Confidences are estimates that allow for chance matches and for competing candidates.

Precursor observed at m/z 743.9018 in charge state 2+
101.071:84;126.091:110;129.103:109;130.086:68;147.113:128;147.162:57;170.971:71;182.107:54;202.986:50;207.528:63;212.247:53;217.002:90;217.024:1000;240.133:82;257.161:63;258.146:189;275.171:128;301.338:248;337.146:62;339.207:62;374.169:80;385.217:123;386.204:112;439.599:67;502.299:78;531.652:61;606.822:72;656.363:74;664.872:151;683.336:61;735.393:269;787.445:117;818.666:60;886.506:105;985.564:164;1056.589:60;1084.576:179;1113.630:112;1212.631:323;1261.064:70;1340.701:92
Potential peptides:
  SANTQVVREVQQK - confident
PTMs: none; Precursor error: -0.6 ppm; Cleavages seen: 9 of 12; From protein: Rho GTPase-activating protein 1 (Arhgap1, Q5FWK3); Residues: 284-296; Protein's organism: Mus musculus; Measured neutral mass: 1485.789 Da; Residues the ladder does not order: S1-A2, N3-T4, R8-E9
Assignments: y1 (147.113), y2 (275.171), y4 (502.299), y6 (787.445), y7 (886.506), y8 (985.564), y9 (1113.630), y11++ (664.872), b4 (374.169), b10 (1084.576), b11 (1212.631), b11++ (606.822), b12 (1340.701), y1-H2O (129.103), y1-NH3 (130.086), y2-H2O (257.161), y2-NH3 (258.146), y3-NH3 (386.204), y6-H2O++ (385.217), y11-NH3++ (656.363), b7-NH3 (683.336), precursor-NH3++ (735.393), Q immonium (101.071)

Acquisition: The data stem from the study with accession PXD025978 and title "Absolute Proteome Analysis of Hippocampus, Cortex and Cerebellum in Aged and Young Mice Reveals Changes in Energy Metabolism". Species: Mus musculus. Sample conditions: strain: C57BL/10J; extract: SDS lysate, MED FASP LysC and trypsin digest. The digesting enzyme was trypsin. Peptides were fragmented with HCD and the spectra were recorded on Q Exactive HF.